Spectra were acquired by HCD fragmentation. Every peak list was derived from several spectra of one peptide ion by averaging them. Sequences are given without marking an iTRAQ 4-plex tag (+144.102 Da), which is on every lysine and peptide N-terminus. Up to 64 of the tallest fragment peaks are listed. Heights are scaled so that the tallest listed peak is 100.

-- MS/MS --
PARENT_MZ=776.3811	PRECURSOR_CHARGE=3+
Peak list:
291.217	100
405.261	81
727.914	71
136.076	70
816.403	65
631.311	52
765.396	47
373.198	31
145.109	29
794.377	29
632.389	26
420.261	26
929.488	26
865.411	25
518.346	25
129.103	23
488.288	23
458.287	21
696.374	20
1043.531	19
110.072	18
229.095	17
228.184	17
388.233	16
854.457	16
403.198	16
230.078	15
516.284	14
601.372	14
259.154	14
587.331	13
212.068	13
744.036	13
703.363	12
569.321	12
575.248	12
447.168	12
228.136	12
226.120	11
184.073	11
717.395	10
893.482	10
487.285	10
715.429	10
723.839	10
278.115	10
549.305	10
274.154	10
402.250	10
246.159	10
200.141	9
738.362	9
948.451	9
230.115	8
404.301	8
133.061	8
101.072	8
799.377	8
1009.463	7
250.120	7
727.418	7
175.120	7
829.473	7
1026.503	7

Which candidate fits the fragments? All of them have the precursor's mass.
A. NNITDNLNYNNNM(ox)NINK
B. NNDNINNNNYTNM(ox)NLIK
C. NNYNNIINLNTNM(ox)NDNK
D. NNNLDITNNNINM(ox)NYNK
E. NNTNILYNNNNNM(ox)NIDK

Candidate A, NNITDNLNYNNNM(ox)NINK. Matched b and y fragment ions: 10 for A, 4 for B, 4 for C, 6 for D and 3 for E.

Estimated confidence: high
Annotated peaks: 136.08: imm. Y, 145.11: whole tag, 200.14: NI-CO internal, 228.14: NI internal, 229.10: NN internal, 230.08: DN internal, 250.12: NY-CO internal, 259.15: b1, 278.12: NY internal, 291.22: y1, 373.20: b2, 388.23: y2-NH3, 405.26: y2, 458.29: a3, 518.35: y3, 569.32: b4-H2O, 587.33: b4, 632.39: y4, 715.43: y5-CH4SO, 799.38: b6-NH3, 816.40: b6, 829.47: y6-CH4SO, 929.49: b7, 1026.50: b8-NH3, 1043.53: b8